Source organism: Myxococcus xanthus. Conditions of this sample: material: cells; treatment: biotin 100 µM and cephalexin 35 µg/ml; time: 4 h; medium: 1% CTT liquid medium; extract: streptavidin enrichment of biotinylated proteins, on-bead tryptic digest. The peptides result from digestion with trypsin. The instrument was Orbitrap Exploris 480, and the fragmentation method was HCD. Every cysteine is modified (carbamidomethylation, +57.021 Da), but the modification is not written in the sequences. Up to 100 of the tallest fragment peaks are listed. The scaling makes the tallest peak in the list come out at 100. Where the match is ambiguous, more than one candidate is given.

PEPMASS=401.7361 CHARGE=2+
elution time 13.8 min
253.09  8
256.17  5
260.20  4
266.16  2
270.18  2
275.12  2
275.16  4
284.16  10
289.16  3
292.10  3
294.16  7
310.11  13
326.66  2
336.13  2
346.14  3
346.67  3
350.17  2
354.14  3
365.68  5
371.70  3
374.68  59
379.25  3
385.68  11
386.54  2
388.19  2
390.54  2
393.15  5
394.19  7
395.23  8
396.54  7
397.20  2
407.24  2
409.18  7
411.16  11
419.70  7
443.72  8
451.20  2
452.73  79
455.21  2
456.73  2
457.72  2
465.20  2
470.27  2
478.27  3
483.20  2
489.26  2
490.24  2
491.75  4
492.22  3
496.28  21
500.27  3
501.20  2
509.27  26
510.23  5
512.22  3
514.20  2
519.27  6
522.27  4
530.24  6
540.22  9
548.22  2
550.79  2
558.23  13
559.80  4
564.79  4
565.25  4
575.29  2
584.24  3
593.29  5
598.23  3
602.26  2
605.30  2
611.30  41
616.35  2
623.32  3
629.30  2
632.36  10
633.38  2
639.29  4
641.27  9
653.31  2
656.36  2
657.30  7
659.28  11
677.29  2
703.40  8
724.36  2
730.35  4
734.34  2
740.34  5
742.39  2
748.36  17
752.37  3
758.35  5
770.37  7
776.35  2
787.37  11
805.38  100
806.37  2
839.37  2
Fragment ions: y2 260.20; y5 519.27; y6 632.36; y7 703.40; b7 656.36
Rank 1: VALSGDLK - 90%
Modifications: none
Cleavages seen: 5 of 7
From protein: Aldehyde dehydrogenase (BHS09_25285, A0AAE6G2X8)
Organism: Myxococcus xanthus
Neutral mass: 801.458 Da
Probably co-isolated: STLVGHDTFTK, charge 3, m/z 402.54; its peaks: y3 395.23; y4 496.28; y5 611.30; y6 748.36; y7 805.38